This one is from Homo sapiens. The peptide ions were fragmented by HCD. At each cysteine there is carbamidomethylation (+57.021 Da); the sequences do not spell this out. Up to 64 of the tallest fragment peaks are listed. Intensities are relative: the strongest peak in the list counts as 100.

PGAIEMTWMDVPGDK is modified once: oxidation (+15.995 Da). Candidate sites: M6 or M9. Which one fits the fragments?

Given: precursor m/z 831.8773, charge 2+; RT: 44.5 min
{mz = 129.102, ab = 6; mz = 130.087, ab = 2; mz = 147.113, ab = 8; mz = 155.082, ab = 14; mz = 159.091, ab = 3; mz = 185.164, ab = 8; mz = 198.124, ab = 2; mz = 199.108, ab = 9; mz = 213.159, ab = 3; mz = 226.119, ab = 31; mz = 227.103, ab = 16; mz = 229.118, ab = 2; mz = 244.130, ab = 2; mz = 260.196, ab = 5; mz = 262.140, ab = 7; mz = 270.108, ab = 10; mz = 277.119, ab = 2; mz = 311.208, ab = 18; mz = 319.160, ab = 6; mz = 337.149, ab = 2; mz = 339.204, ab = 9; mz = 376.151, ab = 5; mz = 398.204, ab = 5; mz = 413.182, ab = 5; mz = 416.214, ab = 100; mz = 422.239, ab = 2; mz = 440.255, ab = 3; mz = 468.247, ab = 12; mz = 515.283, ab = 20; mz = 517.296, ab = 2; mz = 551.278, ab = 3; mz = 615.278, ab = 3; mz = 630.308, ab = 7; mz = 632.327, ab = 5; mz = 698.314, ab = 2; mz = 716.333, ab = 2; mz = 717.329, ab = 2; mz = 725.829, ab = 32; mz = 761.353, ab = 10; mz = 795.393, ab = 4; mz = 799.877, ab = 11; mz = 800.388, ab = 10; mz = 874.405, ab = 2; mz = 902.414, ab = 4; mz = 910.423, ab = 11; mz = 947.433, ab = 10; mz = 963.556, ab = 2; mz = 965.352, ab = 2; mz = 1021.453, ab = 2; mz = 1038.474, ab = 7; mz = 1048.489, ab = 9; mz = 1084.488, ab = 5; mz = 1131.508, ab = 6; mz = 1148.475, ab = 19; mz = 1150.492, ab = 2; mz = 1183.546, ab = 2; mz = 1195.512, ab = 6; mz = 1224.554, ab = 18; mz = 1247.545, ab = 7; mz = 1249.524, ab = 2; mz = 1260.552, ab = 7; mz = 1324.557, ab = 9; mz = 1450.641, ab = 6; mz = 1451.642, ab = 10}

For y(7) at 761.353, y(8) at 947.433 and y(9) at 1048.489, M6 gives a match and placement on M9 gives none. Site = M6; peptide = PGAIEM[Oxidation]TWMDVPGDK.

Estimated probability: 99%
Fragment annotation:
| m/z | ion |
|---|---|
| 416.214 | y(4) |
| 226.119 | b(3) |
| 515.283 | y(5) |
| 1148.475 | b(10) |
| 311.208 | a(4) |
| 155.082 | b(2) |
| 468.247 | b(5) |
| 799.877 | parent-CH4SO++ |
| 947.433 | y(8) |
| 270.108 | int. PGD |
| 761.353 | y(7) |
| 339.204 | b(4) |
| 1324.557 | y(11) |
| 1048.489 | y(9) |
| 147.113 | y(1) |
| 1247.545 | b(11) |
| 262.140 | y(2) |
| 630.308 | y(6) |
| 1260.552 | y(11)-CH4SO |
| 319.160 | y(3) |
| 1195.512 | y(10) |
| 1131.508 | y(10)-CH4SO |
| 129.102 | y(1)-H2O |
| 398.204 | y(4)-H2O |
| 902.414 | b(8) |
| 159.091 | imm W |
| 615.278 | b(6) |
| 716.333 | b(7) |
| 198.124 | a(3) |
| 698.314 | b(7)-H2O |
| 130.087 | y(1)-NH3 |
| 1183.546 | b(11)-CH4SO |
| 244.130 | y(2)-H2O |